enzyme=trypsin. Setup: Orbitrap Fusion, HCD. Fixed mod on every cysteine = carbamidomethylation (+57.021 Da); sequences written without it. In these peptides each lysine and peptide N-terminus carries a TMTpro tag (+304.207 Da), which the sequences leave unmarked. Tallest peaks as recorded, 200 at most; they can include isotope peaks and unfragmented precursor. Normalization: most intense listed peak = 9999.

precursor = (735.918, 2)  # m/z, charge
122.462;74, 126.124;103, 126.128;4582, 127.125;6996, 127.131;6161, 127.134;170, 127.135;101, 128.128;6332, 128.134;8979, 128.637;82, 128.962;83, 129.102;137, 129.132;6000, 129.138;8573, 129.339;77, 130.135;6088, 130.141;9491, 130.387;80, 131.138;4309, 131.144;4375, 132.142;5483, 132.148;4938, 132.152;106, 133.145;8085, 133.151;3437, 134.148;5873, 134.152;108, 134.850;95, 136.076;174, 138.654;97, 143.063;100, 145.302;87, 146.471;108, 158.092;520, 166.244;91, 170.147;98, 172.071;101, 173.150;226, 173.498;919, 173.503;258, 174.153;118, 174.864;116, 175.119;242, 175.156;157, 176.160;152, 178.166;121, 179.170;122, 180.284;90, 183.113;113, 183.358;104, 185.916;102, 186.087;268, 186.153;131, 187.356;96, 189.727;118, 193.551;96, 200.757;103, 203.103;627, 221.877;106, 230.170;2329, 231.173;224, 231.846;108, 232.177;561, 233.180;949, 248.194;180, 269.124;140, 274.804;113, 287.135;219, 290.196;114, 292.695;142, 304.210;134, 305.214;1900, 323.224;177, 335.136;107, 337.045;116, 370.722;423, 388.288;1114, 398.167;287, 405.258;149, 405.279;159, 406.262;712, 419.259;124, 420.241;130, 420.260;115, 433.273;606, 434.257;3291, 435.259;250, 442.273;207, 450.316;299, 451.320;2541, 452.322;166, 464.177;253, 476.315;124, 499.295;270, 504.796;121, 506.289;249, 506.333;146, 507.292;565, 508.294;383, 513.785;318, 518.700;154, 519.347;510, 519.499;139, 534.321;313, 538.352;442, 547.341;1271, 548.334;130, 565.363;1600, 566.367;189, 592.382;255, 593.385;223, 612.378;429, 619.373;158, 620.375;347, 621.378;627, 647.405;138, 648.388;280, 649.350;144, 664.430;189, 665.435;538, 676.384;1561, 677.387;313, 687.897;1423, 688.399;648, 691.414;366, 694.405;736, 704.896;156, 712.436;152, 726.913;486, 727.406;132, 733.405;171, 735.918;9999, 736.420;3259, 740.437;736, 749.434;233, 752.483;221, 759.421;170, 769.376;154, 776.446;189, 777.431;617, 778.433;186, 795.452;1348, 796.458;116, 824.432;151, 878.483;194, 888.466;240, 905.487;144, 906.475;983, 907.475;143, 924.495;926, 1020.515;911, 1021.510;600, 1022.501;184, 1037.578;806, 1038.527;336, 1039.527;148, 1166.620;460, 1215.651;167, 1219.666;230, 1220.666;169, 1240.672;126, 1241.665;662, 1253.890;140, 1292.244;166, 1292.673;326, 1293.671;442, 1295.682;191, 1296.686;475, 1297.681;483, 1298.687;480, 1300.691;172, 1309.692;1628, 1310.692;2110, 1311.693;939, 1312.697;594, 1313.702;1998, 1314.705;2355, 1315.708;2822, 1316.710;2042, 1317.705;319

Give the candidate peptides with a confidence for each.
EIETENK 99%

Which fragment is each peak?
126.124: reporter
126.128: reporter
127.125: reporter
127.131: reporter
127.134: reporter
127.135: reporter
128.128: reporter
128.134: reporter
129.132: reporter
129.138: reporter
130.135: reporter
130.141: reporter
131.138: reporter
131.144: reporter
132.142: reporter
132.148: reporter
132.152: reporter
133.145: reporter
133.151: reporter
134.148: reporter
134.152: reporter
305.214: tag ion
406.262: a1
434.257: b1
435.259: b1 M+1
451.320: y1
452.322: y1 M+1
519.347: a2
547.341: b2
548.334: y2-NH3
565.363: y2
566.367: y2 M+1
648.388: a3
676.384: b3
677.387: b3 M+1
694.405: y3
726.913: precursor-H2O^2
727.406: precursor-NH3^2
735.918: precursor^2
736.420: precursor^2 M+1
749.434: a4
759.421: b4-H2O
777.431: b4
778.433: b4 M+1
795.452: y4
796.458: y4 M+1
878.483: a5
888.466: b5-H2O
906.475: b5
907.475: b5 M+1
924.495: y5
1020.515: b6
1021.510: b6 M+1
1037.578: y6

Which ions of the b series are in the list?
b1, b2, b3, b4, b5 and b6.

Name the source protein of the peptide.
DNA repair endonuclease XPF (Ercc4, D3ZT95), residues 390 to 396; the same sequence is also encoded elsewhere (other genes: 2).

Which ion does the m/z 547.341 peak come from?
That peak, m/z 547.341, is b2: the first 2 residues (EI), charge 1+.

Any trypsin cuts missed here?
There are none.